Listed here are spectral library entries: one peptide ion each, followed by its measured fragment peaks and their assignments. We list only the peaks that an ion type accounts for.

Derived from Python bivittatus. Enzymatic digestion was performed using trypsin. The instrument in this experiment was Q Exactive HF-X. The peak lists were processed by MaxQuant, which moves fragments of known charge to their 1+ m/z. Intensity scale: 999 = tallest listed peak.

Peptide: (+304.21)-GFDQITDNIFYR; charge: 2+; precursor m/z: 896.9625
> 1792.917  999 "prec+"
> 712.378  472 "y5+"
> 1169.595  234 "y9+"
> 175.119  197 "y1+"
> 624.332  161 "b3+"
> 120.081  160 "imm(F)"
> 752.390  129 "b4+"
> 305.214  99 "tag ion"
> 865.474  89 "b5+"
> 1081.549  82 "b7+"
> 1195.591  80 "b8+"
> 1152.570  70 "y9-NH3+"
> 928.453  57 "y7+"
> 136.076  57 "imm(Y)"
> 362.236  52 "b1+"
> 1308.677  48 "b9+"
> 321.156  47 "y2-NH3+"
> 509.305  43 "b2+"
> 1041.537  41 "y8+"
> 695.351  35 "y5-NH3+"
Confidence: near certain

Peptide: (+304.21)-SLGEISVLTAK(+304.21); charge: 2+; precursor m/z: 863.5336
> 1726.060  999 "prec+"
> 691.395  246 "b4+"
> 623.405  205 "y3+"
> 451.320  201 "y1+"
> 1103.663  183 "b8+"
> 804.479  180 "b5+"
> 736.489  178 "y4+"
> 891.511  174 "b6+"
> 990.579  149 "b7+"
> 922.589  144 "y6+"
> 392.246  142 "b1+"
> 522.357  140 "y2+"
> 972.569  128 "b7-H2O+"
> 1204.711  85 "b9+"
> 505.330  77 "b2+"
> 873.500  70 "b6-H2O+"
> 305.214  70 "tag ion"
> 1035.673  67 "y7+"
> 1221.736  60 "y9+"
> 835.558  58 "y5+"
> 562.353  51 "b3+"
> 663.400  48 "a4+"
> 1186.700  44 "b9-H2O+"
> 1257.737  43 "b10-H2O+"
> 962.584  42 "a7+"
> 1334.826  33 "y10+"
> 477.336  30 "a2+"
> 776.484  28 "a5+"
> 1275.748  27 "b10+"
> 1164.715  21 "y8+"
Confidence: near certain